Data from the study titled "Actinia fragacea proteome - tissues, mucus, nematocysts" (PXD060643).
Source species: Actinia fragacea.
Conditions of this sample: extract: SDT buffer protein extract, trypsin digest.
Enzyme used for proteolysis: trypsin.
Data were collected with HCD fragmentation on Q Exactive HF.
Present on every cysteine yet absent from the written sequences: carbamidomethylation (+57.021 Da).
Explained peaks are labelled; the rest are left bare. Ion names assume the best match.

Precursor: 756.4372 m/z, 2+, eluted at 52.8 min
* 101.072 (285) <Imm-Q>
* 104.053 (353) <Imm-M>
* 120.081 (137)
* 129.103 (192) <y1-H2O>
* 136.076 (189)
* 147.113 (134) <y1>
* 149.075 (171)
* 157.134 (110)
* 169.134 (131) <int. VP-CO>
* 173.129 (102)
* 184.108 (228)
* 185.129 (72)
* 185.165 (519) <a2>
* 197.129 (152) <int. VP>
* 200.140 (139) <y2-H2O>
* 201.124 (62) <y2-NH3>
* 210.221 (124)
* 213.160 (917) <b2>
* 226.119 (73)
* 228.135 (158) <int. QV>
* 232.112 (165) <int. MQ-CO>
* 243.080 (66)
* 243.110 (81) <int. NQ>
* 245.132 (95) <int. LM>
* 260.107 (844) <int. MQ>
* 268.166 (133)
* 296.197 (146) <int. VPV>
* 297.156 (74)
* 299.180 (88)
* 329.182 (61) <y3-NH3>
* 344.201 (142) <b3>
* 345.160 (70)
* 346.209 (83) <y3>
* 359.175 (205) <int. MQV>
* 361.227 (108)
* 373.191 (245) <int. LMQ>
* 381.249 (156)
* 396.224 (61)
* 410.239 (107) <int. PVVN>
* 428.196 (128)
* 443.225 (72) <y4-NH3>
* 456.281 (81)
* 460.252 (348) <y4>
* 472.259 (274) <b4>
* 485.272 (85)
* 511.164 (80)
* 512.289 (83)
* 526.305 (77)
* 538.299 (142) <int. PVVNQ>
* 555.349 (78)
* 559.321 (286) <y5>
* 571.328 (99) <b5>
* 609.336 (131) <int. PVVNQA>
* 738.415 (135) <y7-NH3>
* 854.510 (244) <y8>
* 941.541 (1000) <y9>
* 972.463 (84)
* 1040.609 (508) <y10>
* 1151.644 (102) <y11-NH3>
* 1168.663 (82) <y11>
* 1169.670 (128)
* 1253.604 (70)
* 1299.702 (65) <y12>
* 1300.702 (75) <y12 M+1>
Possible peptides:
- VLMQVSVPVVNQAK, 99%
Precursor mass error: +3.8 ppm
Share of listed intensity explained: 75%
Bond coverage: 9 of 13
Source protein: Uncharacterized protein LOC116301615 (LOC116301615, A0A6P8IID2)
Residues: 538-551
Precursor neutral mass: 1510.860 Da
Order not shown by the fragments: V1-L2, V7-V9, Q12-A13